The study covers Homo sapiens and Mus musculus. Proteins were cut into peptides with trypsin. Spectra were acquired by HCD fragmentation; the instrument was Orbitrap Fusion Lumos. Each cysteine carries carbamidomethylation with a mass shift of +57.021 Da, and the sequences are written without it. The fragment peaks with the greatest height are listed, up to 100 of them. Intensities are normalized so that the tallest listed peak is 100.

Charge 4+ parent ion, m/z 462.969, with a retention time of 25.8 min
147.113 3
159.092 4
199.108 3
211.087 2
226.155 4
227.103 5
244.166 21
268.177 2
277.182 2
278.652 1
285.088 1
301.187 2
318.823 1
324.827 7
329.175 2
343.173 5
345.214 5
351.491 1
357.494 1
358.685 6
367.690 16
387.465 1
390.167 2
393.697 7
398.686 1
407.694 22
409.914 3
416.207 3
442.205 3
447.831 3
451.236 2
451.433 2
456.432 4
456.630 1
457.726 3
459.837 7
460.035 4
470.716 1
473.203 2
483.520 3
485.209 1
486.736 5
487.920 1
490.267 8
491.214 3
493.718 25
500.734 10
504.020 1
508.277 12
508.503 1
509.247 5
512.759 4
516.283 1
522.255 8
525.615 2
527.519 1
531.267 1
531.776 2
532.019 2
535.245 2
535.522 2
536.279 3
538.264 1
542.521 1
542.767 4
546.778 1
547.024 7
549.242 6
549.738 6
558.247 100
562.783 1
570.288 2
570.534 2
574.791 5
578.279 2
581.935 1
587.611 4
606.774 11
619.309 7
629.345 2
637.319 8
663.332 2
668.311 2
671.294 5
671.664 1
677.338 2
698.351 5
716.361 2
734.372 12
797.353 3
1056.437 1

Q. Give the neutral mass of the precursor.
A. Evaluating 4 × (m/z − 1.00728) gives 1847.847 Da.

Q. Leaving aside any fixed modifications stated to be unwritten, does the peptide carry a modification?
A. No.

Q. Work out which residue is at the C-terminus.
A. K, that is, lysine.

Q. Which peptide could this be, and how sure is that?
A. RNREEEWDPEYTPK
Confidence in the match: confident
Competing matches: nothing close

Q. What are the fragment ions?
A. 147.113 is y1+, 159.092 is W immonium, 199.108 is int. TP, 226.155 is y2-H2O+, 227.103 is int. PE, 244.166 is y2+, 278.652 is b4++, 343.173 is b5++, 345.214 is y3+, 358.685 is y6-H2O++, 367.690 is y6++, 390.167 is int. PEY, 398.686 is b6-H2O++, 407.694 is b6++, 490.267 is y4-H2O+, 491.214 is int. PEYT, 500.734 is b7++, 508.277 is y4+, 549.242 is b8-H2O++, 549.738 is b8-NH3++, 558.247 is b8++, 606.774 is b9++, 619.309 is y5-H2O+, 637.319 is y5+, 668.311 is b5-NH3+, 671.294 is b10++, 716.361 is y6-H2O+, 734.372 is y6+, 797.353 is b6-NH3+

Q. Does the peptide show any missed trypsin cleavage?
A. The sequence shows 2: after R1 and R3.